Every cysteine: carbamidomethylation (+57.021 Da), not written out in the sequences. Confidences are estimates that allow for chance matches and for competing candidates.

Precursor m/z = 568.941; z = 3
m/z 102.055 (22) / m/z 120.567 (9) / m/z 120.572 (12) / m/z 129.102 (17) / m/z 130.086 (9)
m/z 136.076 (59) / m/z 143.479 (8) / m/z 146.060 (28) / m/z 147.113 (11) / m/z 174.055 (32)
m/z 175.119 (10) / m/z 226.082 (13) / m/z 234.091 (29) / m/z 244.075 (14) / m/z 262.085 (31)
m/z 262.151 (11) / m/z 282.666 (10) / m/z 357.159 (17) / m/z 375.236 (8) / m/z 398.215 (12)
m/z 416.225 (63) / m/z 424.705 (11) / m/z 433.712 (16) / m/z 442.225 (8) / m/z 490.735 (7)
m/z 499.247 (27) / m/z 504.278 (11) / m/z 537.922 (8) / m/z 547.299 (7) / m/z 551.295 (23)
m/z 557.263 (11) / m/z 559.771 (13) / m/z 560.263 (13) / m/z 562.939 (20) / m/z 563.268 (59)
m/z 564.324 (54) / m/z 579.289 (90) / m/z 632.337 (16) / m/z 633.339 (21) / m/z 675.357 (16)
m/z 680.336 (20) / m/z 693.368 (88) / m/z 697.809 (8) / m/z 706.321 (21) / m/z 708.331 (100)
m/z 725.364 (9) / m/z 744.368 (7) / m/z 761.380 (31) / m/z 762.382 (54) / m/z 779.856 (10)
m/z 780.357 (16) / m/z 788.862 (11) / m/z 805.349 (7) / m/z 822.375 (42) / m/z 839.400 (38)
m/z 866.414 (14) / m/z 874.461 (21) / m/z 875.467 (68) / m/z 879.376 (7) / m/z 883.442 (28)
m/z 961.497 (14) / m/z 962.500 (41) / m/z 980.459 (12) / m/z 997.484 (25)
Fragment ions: 102.06: imm E | 129.10: y1-18 | 130.09: y1-17 | 136.08: imm Y | 147.11: y1 | 282.67: y4(2+) | 398.22: b4-18 | 416.23: b4 | 433.71: y6-17(2+) | 442.23: y6(2+) | 490.74: y7-17(2+) | 499.25: y7(2+) | 547.30: y4-17 | 551.30: a5 | 562.94: p-18(3+) | 563.27: p-17(3+) | 564.32: y4 | 579.29: b5 | 675.36: y5-18 | 680.34: a6 | 693.37: y5 | 697.81: b11-17(2+) | 706.32: b11(2+) | 708.33: b6 | 779.86: b12(2+) | 780.36: b12(2+) 13C | 805.35: b7-17 | 822.38: b7 | 866.41: y6-17 | 883.44: y6 | 980.46: y7-17 | 997.48: y7
Putative IDs: {"RASTYENW(+3.99)ENRFK": "fairly high"}
Formula: C74H109N23O24 | Bond coverage: 8 of 12 | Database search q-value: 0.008 | Source protein: Condensin complex subunit 1 (dpy-28, Q9U2M1) | Protein's organism: Caenorhabditis elegans | Observed mass: 1703.801 Da | Stretches of unproven order: R1-T4, N10-R11

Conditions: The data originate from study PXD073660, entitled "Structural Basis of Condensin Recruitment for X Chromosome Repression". Organism of origin: Caenorhabditis elegans. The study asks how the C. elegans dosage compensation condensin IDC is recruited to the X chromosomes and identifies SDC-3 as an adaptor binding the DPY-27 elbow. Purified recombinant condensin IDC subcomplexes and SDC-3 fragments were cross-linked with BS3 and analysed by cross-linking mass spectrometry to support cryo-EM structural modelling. Sample details: treatment: BS3 cross-linking; dose: 0.5 mM BS3; extract: in-gel trypsin digest of cross-linked bands. Peptides were produced with trypsin as the protease. Tandem mass spectra were obtained on Orbitrap Ascend.